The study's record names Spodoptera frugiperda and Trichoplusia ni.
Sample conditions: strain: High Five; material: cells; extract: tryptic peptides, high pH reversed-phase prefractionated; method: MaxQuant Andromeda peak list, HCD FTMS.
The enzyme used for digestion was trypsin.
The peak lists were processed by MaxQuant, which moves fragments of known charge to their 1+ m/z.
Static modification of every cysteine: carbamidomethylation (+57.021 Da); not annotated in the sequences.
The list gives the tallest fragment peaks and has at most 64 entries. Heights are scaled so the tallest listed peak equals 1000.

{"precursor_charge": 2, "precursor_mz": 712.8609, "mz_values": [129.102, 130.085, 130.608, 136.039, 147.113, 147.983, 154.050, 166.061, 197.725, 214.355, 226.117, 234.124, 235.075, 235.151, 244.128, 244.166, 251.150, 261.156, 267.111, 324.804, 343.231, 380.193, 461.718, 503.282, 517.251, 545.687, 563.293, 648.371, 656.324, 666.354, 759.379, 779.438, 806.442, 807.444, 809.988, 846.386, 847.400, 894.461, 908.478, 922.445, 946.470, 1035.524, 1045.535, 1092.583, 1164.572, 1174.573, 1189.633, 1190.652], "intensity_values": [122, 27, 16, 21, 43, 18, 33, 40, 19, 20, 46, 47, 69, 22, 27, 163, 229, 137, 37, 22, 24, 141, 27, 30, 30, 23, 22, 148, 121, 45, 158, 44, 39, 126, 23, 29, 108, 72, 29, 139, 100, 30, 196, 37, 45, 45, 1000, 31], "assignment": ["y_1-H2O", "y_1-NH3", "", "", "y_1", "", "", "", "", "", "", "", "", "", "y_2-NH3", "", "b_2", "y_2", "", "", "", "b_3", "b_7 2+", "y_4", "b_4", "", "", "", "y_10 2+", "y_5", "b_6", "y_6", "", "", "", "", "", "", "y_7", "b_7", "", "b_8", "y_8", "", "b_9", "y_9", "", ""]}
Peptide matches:
1. LHEHELYLENK (99%)
Monoisotopic mass: 1423.7096 Da; Precursor mass error: -1.6 ppm; Bonds covered: 10 of 10; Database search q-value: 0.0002; Neutral mass: 1423.707 Da; Order not fixed by the main ion series: none